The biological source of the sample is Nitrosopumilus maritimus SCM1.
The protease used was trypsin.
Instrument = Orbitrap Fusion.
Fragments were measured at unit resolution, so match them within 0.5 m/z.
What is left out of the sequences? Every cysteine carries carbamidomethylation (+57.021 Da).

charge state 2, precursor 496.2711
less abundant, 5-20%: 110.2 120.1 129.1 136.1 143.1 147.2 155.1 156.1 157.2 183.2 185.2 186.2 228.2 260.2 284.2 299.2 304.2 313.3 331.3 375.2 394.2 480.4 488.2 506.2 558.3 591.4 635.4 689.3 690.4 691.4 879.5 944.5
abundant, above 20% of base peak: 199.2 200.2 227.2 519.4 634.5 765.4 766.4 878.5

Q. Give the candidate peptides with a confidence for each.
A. IIMDGMALK
How sure: 99%

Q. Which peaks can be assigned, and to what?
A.
129.1: y1-H2O
147.2: y1
199.2: a2
227.2: b2
260.2: y2
313.3: y3-H2O
331.3: y3
519.4: y5
634.5: y6
635.4: y6 iso1
765.4: y7
766.4: y7 iso1
878.5: y8
879.5: y8 iso1